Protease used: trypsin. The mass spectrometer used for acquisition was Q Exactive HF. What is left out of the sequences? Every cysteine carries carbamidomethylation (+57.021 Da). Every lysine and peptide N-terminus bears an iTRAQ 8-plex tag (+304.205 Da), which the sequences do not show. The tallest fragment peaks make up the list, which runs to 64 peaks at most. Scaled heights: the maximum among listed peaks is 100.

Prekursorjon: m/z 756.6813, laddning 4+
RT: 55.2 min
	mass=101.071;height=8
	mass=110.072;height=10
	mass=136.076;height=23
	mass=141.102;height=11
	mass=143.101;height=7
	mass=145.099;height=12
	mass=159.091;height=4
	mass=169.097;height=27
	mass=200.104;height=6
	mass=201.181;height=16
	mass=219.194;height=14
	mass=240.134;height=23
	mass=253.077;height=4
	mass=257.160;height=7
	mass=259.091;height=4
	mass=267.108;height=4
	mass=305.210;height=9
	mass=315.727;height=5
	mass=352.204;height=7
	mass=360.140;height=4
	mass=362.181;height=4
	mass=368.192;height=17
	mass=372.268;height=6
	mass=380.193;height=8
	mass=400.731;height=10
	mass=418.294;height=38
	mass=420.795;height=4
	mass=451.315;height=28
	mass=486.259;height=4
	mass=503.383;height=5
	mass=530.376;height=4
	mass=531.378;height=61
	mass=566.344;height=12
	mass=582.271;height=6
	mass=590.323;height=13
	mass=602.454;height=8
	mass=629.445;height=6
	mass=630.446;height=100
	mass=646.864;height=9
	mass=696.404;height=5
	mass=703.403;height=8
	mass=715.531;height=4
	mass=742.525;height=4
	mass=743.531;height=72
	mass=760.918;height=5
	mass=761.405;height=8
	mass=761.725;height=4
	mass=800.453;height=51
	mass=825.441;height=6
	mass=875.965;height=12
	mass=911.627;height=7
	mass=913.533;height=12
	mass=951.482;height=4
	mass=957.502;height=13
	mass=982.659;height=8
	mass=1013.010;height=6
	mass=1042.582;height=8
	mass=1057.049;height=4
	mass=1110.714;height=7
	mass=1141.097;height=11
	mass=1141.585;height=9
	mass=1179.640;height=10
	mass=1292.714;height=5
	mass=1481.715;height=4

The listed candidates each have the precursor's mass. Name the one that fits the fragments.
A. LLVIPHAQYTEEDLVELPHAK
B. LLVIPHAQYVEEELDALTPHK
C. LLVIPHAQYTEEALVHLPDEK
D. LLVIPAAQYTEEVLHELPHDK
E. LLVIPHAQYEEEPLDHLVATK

Answer: D (LLVIPAAQYTEEVLHELPHDK). The b and y ions that match come to 6 for A, 6 for B, 7 for C, 26 for D and 6 for E.

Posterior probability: 99%
Peak assignments: 451.315: y1; 566.344: y2; 703.403: y3; 352.204: y3++; 800.453: y4; 400.731: y4++; 913.533: y5; 1042.582: y6; 1179.640: y7; 590.323: y7++; 1292.714: y8; 646.864: y8++; 696.404: y9++; 760.918: y10++; 825.441: y11++; 875.965: y12++; 957.502: y13++; 1057.049: y15++; 1141.097: y17++; 418.294: b1; 531.378: b2; 630.446: b3; 743.531: b4; 911.627: b6; 982.659: b7; 1110.714: b8; 1013.010: y14-NH3++; 503.383: a2; 602.454: a3; 715.531: a4; 141.102: PA-CO internal; 169.097: PA internal; 200.104: AQ internal; 240.134: PAA internal; 259.091: EE internal; 267.108: HE internal; 360.140: TEE internal; 362.181: LHE-H2O internal; 368.192: PAAQ internal; 380.193: LHE internal; 101.071: immonium Q; 110.072: immonium H; 136.076: immonium Y; 305.210: cleaved tag